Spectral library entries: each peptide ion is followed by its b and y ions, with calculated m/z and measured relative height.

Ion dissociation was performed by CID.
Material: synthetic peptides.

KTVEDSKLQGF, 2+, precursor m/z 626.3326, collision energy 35
1123.563, 100 (y10) | 1029.557, 9 (b9)
1022.515, 70 (y9) | 923.447, 51 (y8)
901.499, 49 (b8) | 794.404, 51 (y7)
788.415, 36 (b7) | 679.377, 75 (y6)
660.320, 17 (b6) | 592.345, 11 (y5)
573.288, 64 (b5) | 562.285, 2 (y10^2+)
543.793, 15 (b10^2+) | 515.282, 40 (b9^2+)
464.250, 11 (y4) | 458.261, 17 (b4)
451.253, 6 (b8^2+) | 351.166, 11 (y3)
330.664, 4 (b6^2+) | 329.218, 8 (b3)
230.150, 8 (b2) | 223.108, 4 (y2)

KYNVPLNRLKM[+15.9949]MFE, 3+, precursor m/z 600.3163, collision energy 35
1294.665, 2 (y10) | 1098.642, 2 (b9)
970.485, 2 (y7) | 835.923, 100 (y13^2+)
826.444, 19 (b13^2+) | 814.384, 1 (y6)
754.392, 34 (y12^2+) | 752.910, 6 (b12^2+)
715.414, 3 (b6) | 701.300, 1 (y5)
697.370, 9 (y11^2+) | 687.390, 6 (b11^2+)
647.836, 28 (y10^2+) | 613.872, 6 (b10^2+)
573.205, 47 (y4) | 549.825, 10 (b9^2+)
505.277, 5 (b4) | 493.283, 2 (b8^2+)
485.746, 2 (y7^2+) | 426.169, 3 (y3)
295.129, 5 (y2) | 292.166, 2 (b2)

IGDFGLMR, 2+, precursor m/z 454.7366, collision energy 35
795.382, 100 (y7) | 738.360, 97 (y6)
734.354, 11 (b7) | 623.333, 77 (y5)
603.314, 18 (b6) | 490.230, 10 (b5)
476.265, 98 (y4) | 433.208, 52 (b4)
419.243, 29 (y3) | 398.195, 15 (y7^2+)
369.684, 9 (y6^2+) | 312.170, 2 (y5^2+)
306.159, 30 (y2) | 286.140, 54 (b3)
238.636, 1 (y4^2+) | 175.119, 13 (y1)
171.113, 36 (b2)

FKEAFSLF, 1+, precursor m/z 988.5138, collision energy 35
841.445, 9 (y7) | 823.435, 100 (b7)
710.351, 20 (b6) | 623.319, 37 (b5)
584.308, 3 (y5) | 476.250, 14 (b4)
405.213, 4 (b3)

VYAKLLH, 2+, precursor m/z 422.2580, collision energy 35
744.440, 14 (y6) | 688.439, 19 (b6)
581.377, 100 (y5) | 575.355, 3 (b5)
510.340, 14 (y4) | 462.271, 2 (b4)
382.245, 7 (y3) | 372.724, 47 (y6^2+)
334.176, 5 (b3) | 291.192, 5 (y5^2+)
269.161, 4 (y2) | 263.139, 25 (b2)
156.077, 17 (y1)

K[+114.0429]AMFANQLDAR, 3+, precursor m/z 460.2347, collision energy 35
905.430, 4 (b7) | 787.406, 1 (y7)
777.371, 6 (b6) | 716.369, 3 (y6)
663.328, 22 (b5) | 602.326, 16 (y5)
592.291, 11 (b4) | 568.779, 15 (y10^2+)
567.274, 29 (b9^2+) | 533.261, 5 (y9^2+)
509.761, 50 (b8^2+) | 474.267, 79 (y4)
453.219, 44 (b7^2+) | 445.223, 27 (b3)
394.206, 7 (y7^2+) | 389.189, 27 (b6^2+)
361.183, 100 (y3) | 358.688, 19 (y6^2+)
332.168, 8 (b5^2+) | 314.182, 9 (b2)
301.666, 10 (y5^2+) | 296.649, 2 (b4^2+)
246.156, 26 (y2) | 237.637, 2 (y4^2+)
175.119, 4 (y1)

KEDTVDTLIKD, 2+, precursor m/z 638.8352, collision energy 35
1148.568, 25 (y10) | 1019.526, 20 (y9)
1015.531, 100 (b9) | 904.499, 14 (y8)
902.447, 31 (b8) | 803.451, 7 (y7)
789.362, 7 (b7) | 704.383, 15 (y6)
688.315, 29 (b6) | 589.356, 32 (y5)
573.288, 15 (b5) | 572.316, 3 (b10^2+)
510.266, 2 (y9^2+) | 508.269, 2 (b9^2+)
488.308, 4 (y4) | 474.219, 2 (b4)
451.727, 2 (b8^2+) | 375.224, 7 (y3)
373.172, 7 (b3) | 262.140, 26 (y2)
258.145, 3 (b2)

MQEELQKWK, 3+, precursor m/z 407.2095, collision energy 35
702.430, 3 (y5) | 631.276, 2 (b5)
589.346, 5 (y4) | 544.790, 100 (y8^2+)
537.258, 68 (b8^2+) | 518.192, 8 (b4)
480.761, 98 (y7^2+) | 461.287, 8 (y3)
416.240, 6 (y6^2+) | 389.149, 15 (b3)
351.719, 21 (y5^2+) | 333.192, 6 (y2)
260.106, 20 (b2) | 147.113, 3 (y1)

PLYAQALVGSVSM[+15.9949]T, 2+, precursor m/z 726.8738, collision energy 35
1186.647, 4 (b12) | 1099.615, 10 (b11)
1079.540, 6 (y11) | 1008.503, 3 (y10)
1000.546, 7 (b10) | 913.514, 7 (b9)
880.444, 6 (y9) | 856.493, 100 (b8)
809.407, 9 (y8) | 757.424, 44 (b7)
696.323, 45 (y7) | 644.340, 11 (b6)
597.255, 72 (y6) | 573.303, 7 (b5)
540.233, 4 (y5) | 453.201, 4 (y4)
445.245, 3 (b4) | 374.207, 4 (b3)
354.133, 10 (y3) | 267.101, 2 (y2)

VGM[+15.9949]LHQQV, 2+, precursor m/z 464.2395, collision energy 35
828.403, 20 (y7) | 810.393, 17 (b7)
771.382, 11 (y6) | 682.334, 15 (b6)
624.346, 17 (y5) | 554.276, 18 (b5)
511.262, 20 (y4) | 417.217, 6 (b4)
414.705, 29 (y7^2+) | 405.700, 100 (b7^2+)
386.195, 18 (y6^2+) | 374.203, 31 (y3)
341.671, 5 (b6^2+) | 304.133, 9 (b3)
246.145, 6 (y2) | 157.097, 5 (b2)

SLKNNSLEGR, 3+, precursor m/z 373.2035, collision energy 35
644.336, 10 (b6) | 561.299, 2 (y5)
557.304, 6 (b5) | 515.786, 2 (y9^2+)
474.267, 35 (y4) | 472.246, 2 (b9^2+)
459.244, 47 (y8^2+) | 443.261, 7 (b4)
395.196, 1 (y7^2+) | 379.214, 7 (b7^2+)
361.183, 100 (y3) | 338.175, 3 (y6^2+)
329.218, 3 (b3) | 322.672, 38 (b6^2+)
281.153, 2 (y5^2+) | 279.156, 2 (b5^2+)
237.637, 5 (y4^2+) | 232.140, 10 (y2)
222.134, 3 (b4^2+) | 201.123, 11 (b2)
181.095, 1 (y3^2+) | 175.119, 3 (y1)

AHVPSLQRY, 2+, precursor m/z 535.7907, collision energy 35
862.478, 23 (y7) | 763.410, 100 (y6)
666.357, 1 (y5) | 500.272, 2 (y8^2+)
445.254, 3 (b8^2+) | 431.743, 3 (y7^2+)
308.172, 61 (b3) | 290.166, 8 (y4^2+)
209.103, 33 (b2)

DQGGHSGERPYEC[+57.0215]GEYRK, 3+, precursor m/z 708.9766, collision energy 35
1201.531, 3 (y9) | 989.908, 5 (b17^2+)
941.415, 100 (y7) | 924.392, 6 (b9)
912.908, 18 (y15^2+) | 911.858, 3 (b16^2+)
884.397, 20 (y14^2+) | 830.326, 31 (b15^2+)
815.868, 58 (y13^2+) | 812.372, 8 (y6)
772.352, 32 (y12^2+) | 768.291, 3 (b8)
743.841, 3 (y11^2+) | 737.294, 2 (b13^2+)
679.320, 15 (y10^2+) | 657.279, 9 (b12^2+)
652.341, 8 (y5) | 639.248, 5 (b7)
601.269, 6 (y9^2+) | 595.320, 5 (y4)
582.227, 5 (b6) | 495.195, 9 (b5)
471.211, 2 (y7^2+) | 466.277, 17 (y3)
462.700, 3 (b9^2+) | 244.093, 3 (b2)

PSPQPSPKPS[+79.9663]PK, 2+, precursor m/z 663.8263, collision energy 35
1142.561, 2 (y10) | 1083.487, 2 (b10)
917.449, 35 (y8) | 820.396, 8 (y7)
819.436, 15 (b8) | 733.364, 5 (y6)
636.312, 3 (y5) | 615.300, 57 (y11^2+)
594.288, 2 (b6) | 590.774, 2 (b11^2+)
571.784, 100 (y10^2+) | 523.258, 24 (y9^2+)
508.217, 10 (y4) | 507.256, 2 (b5)
458.748, 5 (b9^2+) | 411.164, 2 (y3)
410.203, 15 (b4) | 244.166, 4 (y2)